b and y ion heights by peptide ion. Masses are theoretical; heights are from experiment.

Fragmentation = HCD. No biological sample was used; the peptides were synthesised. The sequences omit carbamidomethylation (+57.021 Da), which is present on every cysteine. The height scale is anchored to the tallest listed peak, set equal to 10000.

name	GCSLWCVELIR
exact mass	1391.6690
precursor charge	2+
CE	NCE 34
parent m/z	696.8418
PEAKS
175.119   10000 <y1>
218.059   1265 <b2>
305.091   1309 <b3>
401.287   1020 <y3>
530.330   1321 <y4>
629.398   1158 <y5>
789.429   5244 <y6>
975.508   9775 <y7>
1088.592   1626 <y8>
1175.624   2947 <y9>

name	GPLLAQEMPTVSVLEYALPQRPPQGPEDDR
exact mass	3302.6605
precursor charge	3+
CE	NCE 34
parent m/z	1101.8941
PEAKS
155.081   6006 <b2>
175.119   10000 <y1>
268.166   7451 <b3>
290.146   9497 <y2>
381.250   1440 <b4>
452.287   1592 <b5>
1010.454   3674 <y9>
1224.629   1107 <b12>
1232.627   6294 <y22^2>
1298.147   2139 <y23^2>
1362.668   3135 <y24^2>
1462.216   2213 <y26^2>

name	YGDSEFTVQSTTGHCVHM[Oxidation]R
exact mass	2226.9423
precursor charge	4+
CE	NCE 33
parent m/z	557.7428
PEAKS
175.119   10000 <y1>
221.092   5728 <b2>
322.154   4983 <y2>
336.119   9478 <b3>
423.151   3213 <b4>
456.700   6927 <y7^2>
459.213   8017 <y3>
552.194   9096 <b5>
558.282   10000 <y4>
636.272   1716 <b17^3>
699.262   6416 <b6>
800.310   7556 <b7>
912.393   5404 <y7>

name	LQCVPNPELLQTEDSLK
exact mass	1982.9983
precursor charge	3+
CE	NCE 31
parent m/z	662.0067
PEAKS
147.113   10000 <y1>
242.150   4514 <b2>
260.197   760 <y2>
347.229   676 <y3>
402.181   2234 <b3>
462.256   1401 <y4>
501.249   2397 <b4>
523.790   474 <y9^2>
591.298   1600 <y5>
636.838   1517 <y11^2>
692.346   1884 <y6>
712.345   1979 <b6>
809.397   1882 <b7>
820.405   4424 <y7>
933.489   1876 <y8>
1046.573   1456 <y9>
1051.524   264 <b9>
1164.608   341 <b10>
1175.615   52 <y10>
1272.668   86 <y11>
1386.711   286 <y12>

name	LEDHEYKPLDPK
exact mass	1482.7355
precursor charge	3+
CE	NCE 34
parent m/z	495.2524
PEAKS
147.113   3237 <y1>
180.100   288 <y3^2>
243.134   467 <b2>
244.166   10000 <y2>
285.168   39 <y5^2>
358.161   168 <b3>
359.193   163 <y3>
458.214   94 <b7^2>
472.277   122 <y4>
495.220   740 <b4>
506.740   165 <b8^2>
563.282   319 <b9^2>
563.798   194 <y9^2>
569.329   801 <y5>
620.796   632 <b10^2>
624.262   1807 <b5>
685.833   129 <y11^2>
697.424   57 <y6>
787.326   1575 <b6>
860.488   180 <y7>
915.421   679 <b7>
989.530   234 <y8>

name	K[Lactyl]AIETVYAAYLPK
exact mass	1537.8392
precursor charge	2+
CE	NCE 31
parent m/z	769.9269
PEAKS
147.113   1968 <y1>
244.166   10000 <y2>
272.160   7642 <b2>
357.250   2338 <y3>
385.245   8350 <b3>
413.229   3186 <y7^2>
514.287   1603 <b4>
520.313   880 <y4>
591.350   529 <y5>
615.335   122 <b5>
634.350   1272 <y11^2>
662.387   1570 <y6>
825.451   2294 <y7>
877.467   250 <b7>
924.519   770 <y8>
948.504   881 <b8>
1025.567   1050 <y9>
1154.609   1880 <y10>
1267.693   1146 <y11>
1338.730   618 <y12>

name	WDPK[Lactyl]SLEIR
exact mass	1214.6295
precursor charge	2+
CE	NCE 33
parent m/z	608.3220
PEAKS
175.119   1913 <y1>
288.203   2883 <y2>
302.114   868 <b2>
409.243   139 <y6^2>
417.246   527 <y3>
457.769   9692 <y7^2>
515.282   209 <y8^2>
530.330   599 <y4>
599.282   126 <b4>
617.362   3838 <y5>
817.478   1981 <y6>
914.531   10000 <y7>
1029.557   1008 <y8>

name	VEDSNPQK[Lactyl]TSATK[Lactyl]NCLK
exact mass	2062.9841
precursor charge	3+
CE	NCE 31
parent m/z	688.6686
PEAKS
147.113   4573 <y1>
229.118   10000 <b2>
260.197   2810 <y2>
344.145   2250 <b3>
420.228   200 <y3>
431.177   2075 <b4>
485.727   1219 <b8^2>
545.220   2700 <b5>
547.779   701 <y9^2>
615.286   1384 <b11^2>
642.273   164 <b6>
970.448   617 <b8>
1158.527   386 <b10>
1229.564   546 <b11>

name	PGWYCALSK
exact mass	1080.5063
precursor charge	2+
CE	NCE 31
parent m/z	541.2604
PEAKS
147.113   5801 <y1>
155.081   5015 <b2>
234.145   6113 <y2>
341.161   3655 <b3>
347.229   867 <y3>
371.184   754 <y6^2>
418.266   1321 <y4>
504.224   1329 <b4>
578.297   3984 <y5>
664.255   584 <b5>
735.292   1635 <b6>
741.360   6855 <y6>
848.376   1343 <b7>
927.439   3928 <y7>
935.408   542 <b8>
984.461   10000 <y8>

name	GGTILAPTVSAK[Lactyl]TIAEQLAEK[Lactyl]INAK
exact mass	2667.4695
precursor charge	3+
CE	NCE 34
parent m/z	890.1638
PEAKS
147.113   2839 <y1>
216.098   2620 <b3>
218.150   1907 <y2>
329.182   2561 <b4>
332.193   7300 <y3>
442.266   1057 <b5>
445.277   4441 <y4>
513.303   2368 <b6>
645.393   4333 <y5>
774.436   4609 <y6>
845.473   10000 <y7>
958.557   4534 <y8>
1078.594   502 <y19^2>
1086.615   2244 <y9>
1215.658   3389 <y10>
1269.705   1719 <b13>
1286.695   6338 <y11>
1382.789   943 <b14>
1399.779   1982 <y12>
1500.827   2876 <y13>
1700.943   773 <y14>
1859.012   1198 <y16>

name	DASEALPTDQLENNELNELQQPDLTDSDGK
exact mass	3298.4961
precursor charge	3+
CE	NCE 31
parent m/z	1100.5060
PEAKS
147.113   1587 <y1>
187.071   892 <b2>
204.134   944 <y2>
274.103   1619 <b3>
319.161   180 <y3>
403.146   1770 <b4>
406.193   908 <y4>
474.183   3787 <b5>
474.219   168 <y9^2>
521.220   972 <y5>
538.249   1174 <y10^2>
587.267   4268 <b6>
602.278   939 <y11^2>
622.268   1890 <y6>
684.320   2389 <b7>
735.352   1005 <y7>
780.363   235 <y14^2>
850.379   121 <y8>
947.432   10000 <y9>
958.448   953 <y17^2>
1075.490   3147 <y10>
1136.532   187 <y20^2>
1141.537   1241 <b11>
1203.549   2043 <y11>
1308.599   87 <y23^2>
1316.633   952 <y12>
1357.125   1412 <y24^2>
1384.623   594 <b13>
1445.675   90 <y13>
1498.666   481 <b14>
1559.718   569 <y14>
1627.708   116 <b15>
1740.792   305 <b16>

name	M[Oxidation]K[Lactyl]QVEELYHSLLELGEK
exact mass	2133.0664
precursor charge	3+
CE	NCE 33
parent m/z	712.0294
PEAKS
147.113   5508 <y1>
276.155   1085 <y2>
333.177   5425 <y3>
348.159   5825 <b2>
401.239   383 <y7^2>
446.261   5391 <y4>
476.217   3843 <b3>
513.285   3960 <y9^2>
575.304   2651 <y5>
594.817   1030 <y10^2>
623.792   394 <b9^2>
651.359   1248 <y11^2>
667.308   482 <b10^2>
688.388   2979 <y6>
704.328   526 <b5>
715.880   1475 <y12^2>
780.392   3186 <b12^2>
780.401   3186 <y13^2>
801.472   2854 <y7>
829.935   4897 <y14^2>
833.371   1335 <b6>
888.504   10000 <y8>
893.965   2122 <y15^2>
946.455   1447 <b7>
994.023   617 <y16^2>
1025.563   7163 <y9>
1188.626   3242 <y10>
1301.710   1250 <y11>
1430.753   629 <y12>
1559.777   953 <b12>
1559.795   953 <y13>

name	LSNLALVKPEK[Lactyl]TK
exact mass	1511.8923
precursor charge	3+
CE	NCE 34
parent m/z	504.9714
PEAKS
147.113   1766 <y1>
201.123   4949 <b2>
248.160   2686 <y2>
315.166   3679 <b3>
337.690   482 <y5^2>
401.737   764 <y6^2>
428.250   457 <b4>
448.277   2976 <y3>
451.271   321 <y7^2>
499.287   897 <b5>
507.813   967 <y8^2>
543.332   2507 <y9^2>
577.319   571 <y4>
599.874   865 <y10^2>
656.895   980 <y11^2>
674.372   10000 <y5>
700.411   2778 <y12^2>
802.467   4663 <y6>
901.535   4238 <y7>
1014.619   3103 <y8>
1085.656   2456 <y9>
1198.741   162 <y10>